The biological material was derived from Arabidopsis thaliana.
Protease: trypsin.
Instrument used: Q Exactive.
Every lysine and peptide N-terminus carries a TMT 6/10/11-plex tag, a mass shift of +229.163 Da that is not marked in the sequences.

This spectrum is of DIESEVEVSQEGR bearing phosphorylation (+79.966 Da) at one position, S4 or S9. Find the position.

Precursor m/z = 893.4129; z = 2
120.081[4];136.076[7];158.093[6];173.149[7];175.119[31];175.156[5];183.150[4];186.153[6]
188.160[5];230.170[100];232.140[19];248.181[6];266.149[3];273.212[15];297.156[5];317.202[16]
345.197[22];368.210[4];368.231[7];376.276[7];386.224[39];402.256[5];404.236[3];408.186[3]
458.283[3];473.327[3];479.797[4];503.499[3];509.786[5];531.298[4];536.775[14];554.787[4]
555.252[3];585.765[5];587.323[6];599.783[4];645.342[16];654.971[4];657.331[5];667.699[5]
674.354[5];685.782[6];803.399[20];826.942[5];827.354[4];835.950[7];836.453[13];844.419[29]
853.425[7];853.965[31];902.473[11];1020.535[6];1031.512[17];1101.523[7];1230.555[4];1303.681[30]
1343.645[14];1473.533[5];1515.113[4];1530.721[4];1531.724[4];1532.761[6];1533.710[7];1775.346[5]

S9 carries the modification: DIESEVEVS(ph)QEGR. Judged by b5 at 803.399, b6 at 902.473 and b7 at 1031.512, the fit is to S9 and not to S4.

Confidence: firm, 99%
Ions assigned:
mz,ion
158.093,y1-NH3
175.119,y1
230.170,tag ion
232.140,y2
317.202,a1
345.197,b1
458.283,b2
587.323,b3
657.331,y6-H3PO4
674.354,b4
803.399,b5
844.419,p-H3PO4++
902.473,b6
1031.512,b7
1101.523,y10-H3PO4
1230.555,y11-H3PO4
1343.645,y12-H3PO4